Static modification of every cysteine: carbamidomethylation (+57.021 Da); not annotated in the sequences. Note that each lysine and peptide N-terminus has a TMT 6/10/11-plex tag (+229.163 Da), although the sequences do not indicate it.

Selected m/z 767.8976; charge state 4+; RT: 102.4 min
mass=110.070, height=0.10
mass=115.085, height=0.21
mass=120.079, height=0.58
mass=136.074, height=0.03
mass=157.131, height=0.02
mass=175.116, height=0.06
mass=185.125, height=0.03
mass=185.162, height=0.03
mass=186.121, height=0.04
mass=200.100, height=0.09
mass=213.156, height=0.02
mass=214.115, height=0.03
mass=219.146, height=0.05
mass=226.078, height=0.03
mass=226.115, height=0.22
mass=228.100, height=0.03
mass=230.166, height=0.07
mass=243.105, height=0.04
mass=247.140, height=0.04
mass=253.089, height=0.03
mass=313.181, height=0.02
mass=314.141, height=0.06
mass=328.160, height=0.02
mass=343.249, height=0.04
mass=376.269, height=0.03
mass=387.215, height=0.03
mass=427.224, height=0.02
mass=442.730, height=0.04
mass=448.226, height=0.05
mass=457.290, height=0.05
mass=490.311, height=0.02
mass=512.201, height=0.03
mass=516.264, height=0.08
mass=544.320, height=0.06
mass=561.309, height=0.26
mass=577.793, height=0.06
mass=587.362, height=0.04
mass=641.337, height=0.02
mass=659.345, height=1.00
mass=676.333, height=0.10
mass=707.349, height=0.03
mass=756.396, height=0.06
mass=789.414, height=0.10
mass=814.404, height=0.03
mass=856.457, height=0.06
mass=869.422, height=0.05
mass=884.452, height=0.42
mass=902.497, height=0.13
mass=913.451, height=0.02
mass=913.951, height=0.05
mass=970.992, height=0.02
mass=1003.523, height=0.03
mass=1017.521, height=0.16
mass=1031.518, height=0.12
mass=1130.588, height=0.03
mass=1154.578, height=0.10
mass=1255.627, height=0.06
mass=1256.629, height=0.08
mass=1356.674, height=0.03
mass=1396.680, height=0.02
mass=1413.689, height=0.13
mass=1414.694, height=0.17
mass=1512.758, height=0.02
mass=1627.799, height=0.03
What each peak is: y1 +R = 175.116, y3 +CL = 448.226, y4 +I = 561.309, y5 +D = 676.333, y6 +L = 789.414, y7 +L = 902.497, y8 +D = 1017.521, y9 +H = 1154.578, y9(2+) = 577.793, y10 +T = 1255.627, y11 +T = 1356.674, y12 +G = 1413.689, y12(2+) = 707.349, y13 +V = 1512.758, y16(2+) +AQN = 913.451, b1 +L = 343.249, b2 +N = 457.290, b3 +S = 544.320, b4 +D = 659.345, b5 +P = 756.396, b6 +Q = 884.452, b7 +F = 1031.518, b8 +V = 1130.588, y15-17(2+) = 869.422, b4-18 = 641.337, a6 = 856.457, a7 = 1003.523, int LA-28 = 157.131, int LA = 185.125, int VL-28 = 185.162, int NV-28 = 186.121, int AQ = 200.100, int VL = 213.156, int NV = 214.115, int FV-28 = 219.146, int PQ = 226.115, int QN = 243.105, int FV = 247.140, int HD = 253.089, int LAQ = 313.181, int AQN = 314.141, int LAQN = 427.224, Imm-H = 110.070, Imm-F = 120.079, cleaved tag = 230.166, y10+i = 1256.629, y12+i = 1414.694
First choice: LNSDPQFVLAQNVGTTHDLLDICLR, 99%
Formula: C131[13C]4H219N36[15N]O42S; Calculated mass: 3067.5964 Da; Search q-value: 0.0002

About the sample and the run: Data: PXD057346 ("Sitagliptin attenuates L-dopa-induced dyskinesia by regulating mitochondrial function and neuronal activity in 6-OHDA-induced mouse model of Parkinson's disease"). The sample analysed here came from Mus musculus. The proteins had been digested by trypsin. Peptides were fragmented with HCD and the spectra were recorded on Orbitrap Exploris 240.